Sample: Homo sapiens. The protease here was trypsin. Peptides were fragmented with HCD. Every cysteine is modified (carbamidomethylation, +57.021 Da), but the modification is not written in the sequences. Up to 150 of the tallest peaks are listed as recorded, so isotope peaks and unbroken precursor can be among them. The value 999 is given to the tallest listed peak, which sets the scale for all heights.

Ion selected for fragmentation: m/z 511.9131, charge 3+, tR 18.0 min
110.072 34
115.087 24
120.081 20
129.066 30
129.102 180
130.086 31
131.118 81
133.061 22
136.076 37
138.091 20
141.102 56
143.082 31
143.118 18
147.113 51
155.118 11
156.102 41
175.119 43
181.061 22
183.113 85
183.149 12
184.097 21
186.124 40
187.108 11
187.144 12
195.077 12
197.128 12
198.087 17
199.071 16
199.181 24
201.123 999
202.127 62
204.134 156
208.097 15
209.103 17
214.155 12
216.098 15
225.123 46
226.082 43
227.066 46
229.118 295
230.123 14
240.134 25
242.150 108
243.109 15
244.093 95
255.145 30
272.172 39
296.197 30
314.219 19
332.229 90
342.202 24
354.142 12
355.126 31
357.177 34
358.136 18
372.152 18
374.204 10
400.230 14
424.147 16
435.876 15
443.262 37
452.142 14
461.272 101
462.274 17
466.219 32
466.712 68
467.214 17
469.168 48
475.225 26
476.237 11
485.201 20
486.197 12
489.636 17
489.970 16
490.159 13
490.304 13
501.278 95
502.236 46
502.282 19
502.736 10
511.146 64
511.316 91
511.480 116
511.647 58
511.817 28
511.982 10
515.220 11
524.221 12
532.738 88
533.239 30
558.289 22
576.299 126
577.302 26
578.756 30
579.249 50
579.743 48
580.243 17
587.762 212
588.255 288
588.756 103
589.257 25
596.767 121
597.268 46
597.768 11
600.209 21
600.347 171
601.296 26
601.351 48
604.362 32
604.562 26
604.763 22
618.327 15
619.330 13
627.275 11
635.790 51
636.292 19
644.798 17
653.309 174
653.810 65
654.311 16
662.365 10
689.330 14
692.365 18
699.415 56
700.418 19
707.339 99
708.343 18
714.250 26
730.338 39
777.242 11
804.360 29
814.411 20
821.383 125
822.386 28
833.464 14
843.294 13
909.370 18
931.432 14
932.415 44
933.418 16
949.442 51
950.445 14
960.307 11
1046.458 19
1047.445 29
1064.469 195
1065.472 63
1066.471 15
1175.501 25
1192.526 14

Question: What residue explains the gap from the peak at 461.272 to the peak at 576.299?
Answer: Observed difference: 115.027. Matching residue: aspartate (D). Residue mass: 115.027.

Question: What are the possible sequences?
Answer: DLIQDQNMDEKGK (confidence 99%)

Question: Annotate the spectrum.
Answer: 129.102 = y1-H2O+ | 130.086 = y1-NH3+ | 147.113 = y1+ | 186.124 = y2-H2O+ | 187.108 = y2-NH3+ | 201.123 = a2+ | 202.127 = a2+ M+1 | 204.134 = y2+ | 214.155 = internal IQ-CO | 216.098 = internal QD-CO | 229.118 = b2+ | 230.123 = b2+ M+1 | 242.150 = internal IQ | 243.109 = internal QN | 244.093 = internal QD | 314.219 = y3-H2O+ | 332.229 = y3+ | 342.202 = b3+ | 357.177 = internal IQD | 358.136 = internal DQN | 372.152 = internal QDQ | 435.876 = y11+++ | 443.262 = y4-H2O+ | 461.272 = y4+ | 462.274 = y4+ M+1 | 466.219 = y8-H2O++ | 466.712 = y8-NH3++ | 467.214 = y8-NH3++ M+1 | 475.225 = y8++ | 486.197 = internal QDQN | 490.159 = internal NMDE | 524.221 = y9-NH3++ | 532.738 = y9++ | 533.239 = y9++ M+1 | 558.289 = y5-H2O+ | 576.299 = y5+ | 577.302 = y5+ M+1 | 587.762 = y10-H2O++ | 588.255 = y10-NH3++ | 588.756 = y10-NH3++ M+1 | 589.257 = y10-NH3++ M+2 | 596.767 = y10++ | 597.268 = y10++ M+1 | 597.768 = y10++ M+2 | 644.798 = y11-NH3++ | 653.309 = y11++ | 653.810 = y11++ M+1 | 654.311 = y11++ M+2 | 689.330 = y6-H2O+ | 707.339 = y6+ | 708.343 = y6+ M+1 | 804.360 = y7-NH3+ | 821.383 = y7+ | 822.386 = y7+ M+1 | 931.432 = y8-H2O+ | 932.415 = y8-NH3+ | 933.418 = y8-NH3+ M+1 | 949.442 = y8+ | 950.445 = y8+ M+1 | 1046.458 = y9-H2O+ | 1047.445 = y9-NH3+ | 1064.469 = y9+ | 1065.472 = y9+ M+1 | 1066.471 = y9+ M+2 | 1175.501 = y10-NH3+ | 1192.526 = y10+